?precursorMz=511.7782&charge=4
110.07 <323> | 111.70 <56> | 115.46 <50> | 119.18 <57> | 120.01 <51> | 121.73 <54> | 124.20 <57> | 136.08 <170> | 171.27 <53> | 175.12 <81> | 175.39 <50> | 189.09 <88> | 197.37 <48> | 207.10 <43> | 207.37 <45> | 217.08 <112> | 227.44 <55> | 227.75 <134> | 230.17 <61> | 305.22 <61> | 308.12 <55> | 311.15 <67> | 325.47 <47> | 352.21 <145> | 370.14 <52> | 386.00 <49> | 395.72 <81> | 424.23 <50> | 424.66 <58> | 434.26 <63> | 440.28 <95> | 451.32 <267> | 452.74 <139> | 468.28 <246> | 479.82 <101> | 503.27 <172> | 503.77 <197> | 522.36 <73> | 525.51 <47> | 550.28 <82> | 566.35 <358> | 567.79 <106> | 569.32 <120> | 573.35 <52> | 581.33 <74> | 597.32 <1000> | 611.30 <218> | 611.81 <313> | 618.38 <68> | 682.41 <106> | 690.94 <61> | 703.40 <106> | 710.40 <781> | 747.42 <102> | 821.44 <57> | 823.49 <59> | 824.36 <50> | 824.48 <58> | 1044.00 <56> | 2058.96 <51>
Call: [TMTpro]-YELISETGGSHDK[TMTpro], 0.99
Elemental formula: C77[13C]14H144N18[15N]4O30; Calculated mass: 2043.0770 Da; Precursor mass error: +3.3 ppm; Matched intensity: 71%; Cleavages seen: 12 of 12; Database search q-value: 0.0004; Order taken from the database: none
Peaks accounted for: imm. H at 110.07, imm. Y at 136.08, int SE-CO at 189.09, int SE at 217.08, intact tag at 305.22, y3(2+) at 352.21, y4(2+) at 395.72, y5(2+) at 424.23, a1 at 440.28, y1 at 451.32, y6(2+) at 452.74, b1 at 468.28, y7(2+) at 503.27, y7(2+) iso1 at 503.77, y2 at 566.35, y8(2+) at 567.79, a2 at 569.32, b2 at 597.32, y9(2+) at 611.30, y9(2+) iso1 at 611.81, a3 at 682.41, y3 at 703.40, b3 at 710.40, b4 at 823.49

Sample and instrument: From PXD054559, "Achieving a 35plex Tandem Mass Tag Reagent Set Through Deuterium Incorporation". Source species: Homo sapiens. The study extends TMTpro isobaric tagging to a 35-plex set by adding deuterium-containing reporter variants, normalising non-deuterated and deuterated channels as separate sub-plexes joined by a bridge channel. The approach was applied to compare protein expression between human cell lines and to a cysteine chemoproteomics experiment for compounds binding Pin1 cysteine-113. The sample: material: cells. The digest was prepared with trypsin. Fragmentation = HCD.